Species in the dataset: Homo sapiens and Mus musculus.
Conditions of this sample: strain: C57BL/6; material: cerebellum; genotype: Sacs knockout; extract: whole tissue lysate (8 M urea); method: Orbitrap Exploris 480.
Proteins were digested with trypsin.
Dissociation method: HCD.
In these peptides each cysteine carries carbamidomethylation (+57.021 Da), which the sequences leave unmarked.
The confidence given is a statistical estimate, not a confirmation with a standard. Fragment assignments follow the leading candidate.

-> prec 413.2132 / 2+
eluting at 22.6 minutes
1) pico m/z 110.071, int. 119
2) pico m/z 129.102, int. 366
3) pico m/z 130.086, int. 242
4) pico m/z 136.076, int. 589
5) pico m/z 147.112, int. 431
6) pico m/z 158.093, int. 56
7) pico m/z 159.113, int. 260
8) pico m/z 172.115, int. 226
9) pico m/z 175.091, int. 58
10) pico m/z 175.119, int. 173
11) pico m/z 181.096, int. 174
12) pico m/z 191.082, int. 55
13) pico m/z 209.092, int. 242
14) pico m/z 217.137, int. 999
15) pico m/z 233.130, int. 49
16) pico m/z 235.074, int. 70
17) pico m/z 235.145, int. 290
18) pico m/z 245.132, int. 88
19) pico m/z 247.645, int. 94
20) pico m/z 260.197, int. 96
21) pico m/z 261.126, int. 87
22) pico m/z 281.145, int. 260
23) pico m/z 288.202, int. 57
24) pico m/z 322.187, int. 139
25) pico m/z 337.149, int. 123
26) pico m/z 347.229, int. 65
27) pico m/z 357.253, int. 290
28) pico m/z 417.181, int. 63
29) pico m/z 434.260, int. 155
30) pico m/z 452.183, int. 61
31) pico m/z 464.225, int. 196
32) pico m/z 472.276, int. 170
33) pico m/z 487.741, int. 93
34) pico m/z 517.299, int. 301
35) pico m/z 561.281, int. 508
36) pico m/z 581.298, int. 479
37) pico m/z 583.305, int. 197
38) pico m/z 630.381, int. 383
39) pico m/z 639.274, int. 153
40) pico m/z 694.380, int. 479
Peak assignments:
- y1 +K, 147.112
- y2 +I, 260.197
- y3 +S, 347.229
- y4 +S, 434.260
- y5 +M[Oxidation], 581.298
- y6 +L, 694.380
- b2 +ML, 245.132
- y1-H2O, 129.102
- y1-NH3, 130.086
- y5-CH4SO, 517.299
- y6-CH4SO, 630.381
- a2, 217.137
Candidate: MLM[Oxidation]SSIK [confident, 99%]
Modified residues: oxidation on M3
Molecular formula: C34H64N8O11S2
Theoretical neutral mass: 824.4136 Da
Matched intensity: 46%
Cleavages seen: 6 of 6
Protein: Inositol monophosphatase 1 (Impa1, O55023)
Protein positions: 53-59
Taxon: Mus musculus
Precursor neutral mass: 824.412 Da
Order not shown by the fragments: none